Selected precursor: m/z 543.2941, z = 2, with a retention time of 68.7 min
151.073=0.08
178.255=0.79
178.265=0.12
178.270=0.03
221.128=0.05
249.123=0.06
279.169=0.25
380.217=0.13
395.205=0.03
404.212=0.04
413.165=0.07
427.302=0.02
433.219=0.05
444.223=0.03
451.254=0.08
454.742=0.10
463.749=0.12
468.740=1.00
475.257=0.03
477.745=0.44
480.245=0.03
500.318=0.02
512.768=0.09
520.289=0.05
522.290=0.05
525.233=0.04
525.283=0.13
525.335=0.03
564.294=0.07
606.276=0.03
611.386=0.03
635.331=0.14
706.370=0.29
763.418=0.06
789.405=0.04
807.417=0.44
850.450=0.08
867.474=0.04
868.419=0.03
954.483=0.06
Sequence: M(ox)RFLAATFL (99%)
PTMs: oxidation on M1
Matched intensity: 60%
Bonds covered: 5 of 8
From protein: NPC intracellular cholesterol transporter 2 (NPC2, P61916)
Residues: 1-9
Measured neutral mass: 1084.574 Da
Residues the ladder does not order: M1-L4
Fragment annotation:
ion	m/z
y2	279.169
y3	380.217
y4	451.254
y5	522.290
b4	564.294
b5	635.331
b6	706.370
b7	807.417
b7++	404.212
b8	954.483
b8++	477.745
b7-H2O	789.405
b7-H2O++	395.205
b8-H2O++	468.740
int. TF-CO	221.128
int. TF	249.123

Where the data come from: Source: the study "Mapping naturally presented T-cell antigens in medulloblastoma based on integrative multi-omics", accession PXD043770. Taxonomy: Homo sapiens. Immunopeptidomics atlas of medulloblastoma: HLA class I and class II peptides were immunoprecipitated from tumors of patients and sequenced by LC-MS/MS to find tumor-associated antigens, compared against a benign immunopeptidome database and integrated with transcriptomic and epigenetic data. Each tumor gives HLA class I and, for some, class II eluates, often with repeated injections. The sample: material: brain tumor tissue; clinical group: medulloblastoma; extract: HLA class I immunoprecipitation (W6/32). Protease treatment was omitted before the peptides were measured. The spectra come from Orbitrap Fusion Lumos, and fragmentation was by CID.